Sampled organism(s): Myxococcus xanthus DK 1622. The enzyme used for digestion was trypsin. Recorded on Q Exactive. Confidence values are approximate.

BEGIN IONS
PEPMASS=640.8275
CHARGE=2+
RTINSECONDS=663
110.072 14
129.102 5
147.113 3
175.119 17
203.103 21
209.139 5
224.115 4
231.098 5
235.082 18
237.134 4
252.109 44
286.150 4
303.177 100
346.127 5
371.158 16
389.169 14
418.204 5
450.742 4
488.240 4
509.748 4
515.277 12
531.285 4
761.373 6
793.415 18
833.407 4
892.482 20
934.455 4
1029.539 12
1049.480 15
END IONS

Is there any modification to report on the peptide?
No reportable modification.

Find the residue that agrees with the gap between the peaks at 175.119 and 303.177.
Difference 128.058, in line with glutamine (Q) (residue mass 128.059).

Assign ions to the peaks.
110.072 [imm. H], 175.119 [y1], 209.139 [HV-CO internal], 224.115 [a2], 235.082 [b2-NH3], 237.134 [HV internal], 252.109 [b2], 286.150 [y2-NH3], 303.177 [y2], 371.158 [b3-H2O], 389.169 [b3], 418.204 [y3], 488.240 [b4], 515.277 [y8^2], 531.285 [y4], 793.415 [y6], 892.482 [y7], 1029.539 [y8]

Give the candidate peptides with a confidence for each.
NHHVYVLDQR [very strong]

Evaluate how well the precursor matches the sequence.
We calculate m/z 640.8284, so the error is -1.3 ppm.